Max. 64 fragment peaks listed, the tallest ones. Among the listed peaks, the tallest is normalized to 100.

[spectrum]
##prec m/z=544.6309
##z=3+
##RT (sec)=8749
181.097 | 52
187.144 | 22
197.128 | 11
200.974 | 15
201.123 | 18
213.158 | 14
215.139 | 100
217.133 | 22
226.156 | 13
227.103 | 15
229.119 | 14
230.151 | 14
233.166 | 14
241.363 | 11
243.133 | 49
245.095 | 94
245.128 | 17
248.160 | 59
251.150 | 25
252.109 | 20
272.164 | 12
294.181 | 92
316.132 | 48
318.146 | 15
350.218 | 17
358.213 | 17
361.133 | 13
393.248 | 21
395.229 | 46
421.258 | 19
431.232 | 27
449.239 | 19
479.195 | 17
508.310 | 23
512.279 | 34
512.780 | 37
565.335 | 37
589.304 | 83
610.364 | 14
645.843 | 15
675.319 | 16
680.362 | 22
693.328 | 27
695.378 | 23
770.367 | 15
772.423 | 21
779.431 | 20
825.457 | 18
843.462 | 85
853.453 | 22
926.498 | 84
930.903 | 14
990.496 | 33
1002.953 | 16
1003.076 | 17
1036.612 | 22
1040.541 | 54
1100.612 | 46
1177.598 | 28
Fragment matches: 294.181 [y2 +FK] | 393.248 [y3 +V] | 197.128 [y3^2] | 565.335 [y5 +TA] | 680.362 [y6 +D] | 779.431 [y7 +V] | 926.498 [y8 +F] | 1040.541 [y9 +N] | 1177.598 [y10 +H] | 589.304 [y10^2] | 645.843 [y11^2 +I] | 695.378 [y12^2 +V] | 243.133 [b2 +IE] | 853.453 [b7] | 215.139 [a2] | 825.457 [a7] | 350.218 [VIH internal]
Matches: {"IEVIHNFVDTAVFK": "near certain, 99%"}
PTMs: none; Calculated mass: 1630.8719 Da; Precursor mass error: -0.6 ppm; Matched intensity: 39%; Protein: Glycosyl transferase (CT0548, Q8KEY4); Position in protein: 177-190

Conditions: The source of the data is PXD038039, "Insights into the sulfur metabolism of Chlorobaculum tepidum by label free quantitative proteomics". The sample analysed here came from Chlorobaculum tepidum TLS. The sample: material: whole cell lysate; time: 40 hours post incubation. Proteolysis was carried out with trypsin. Precursor fragmentation: HCD.